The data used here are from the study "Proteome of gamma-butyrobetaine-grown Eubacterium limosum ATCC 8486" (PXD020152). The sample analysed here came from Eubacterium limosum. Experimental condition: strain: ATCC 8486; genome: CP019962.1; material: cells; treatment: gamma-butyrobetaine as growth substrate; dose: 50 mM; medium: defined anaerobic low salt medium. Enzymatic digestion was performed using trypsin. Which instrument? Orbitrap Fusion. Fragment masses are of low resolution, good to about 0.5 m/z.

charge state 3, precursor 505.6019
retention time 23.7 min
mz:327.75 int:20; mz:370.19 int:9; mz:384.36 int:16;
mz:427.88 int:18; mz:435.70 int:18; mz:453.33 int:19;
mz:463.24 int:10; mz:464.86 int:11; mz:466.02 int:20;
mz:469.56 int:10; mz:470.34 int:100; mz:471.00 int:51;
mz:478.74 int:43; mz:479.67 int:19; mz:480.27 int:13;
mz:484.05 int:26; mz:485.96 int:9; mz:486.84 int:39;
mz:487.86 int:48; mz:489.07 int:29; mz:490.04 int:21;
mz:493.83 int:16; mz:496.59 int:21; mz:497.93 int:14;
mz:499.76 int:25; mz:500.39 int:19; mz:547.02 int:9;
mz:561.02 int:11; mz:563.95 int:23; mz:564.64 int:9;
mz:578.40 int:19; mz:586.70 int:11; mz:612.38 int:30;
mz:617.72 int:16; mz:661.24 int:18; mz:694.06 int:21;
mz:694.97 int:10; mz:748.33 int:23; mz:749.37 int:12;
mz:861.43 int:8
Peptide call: KYPHQLSGGMLQR (almost certain)
Formula: C66H107N21O18S; Calculated mass: 1513.7824 Da; Mass error: +1.0 ppm; Intensity explained: 25%; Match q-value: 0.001; Precursor neutral mass: 1513.784 Da; Residues the ladder does not order: H4-Q5, G8-R13
Annotated peaks:
327.75 b5++
384.36 b6++
427.88 b7++
499.76 precursor-H2O+++
563.95 y10++
612.38 y11++
661.24 y6+
694.06 y12++
748.33 y7+
749.37 y7+ isotope
861.43 y8+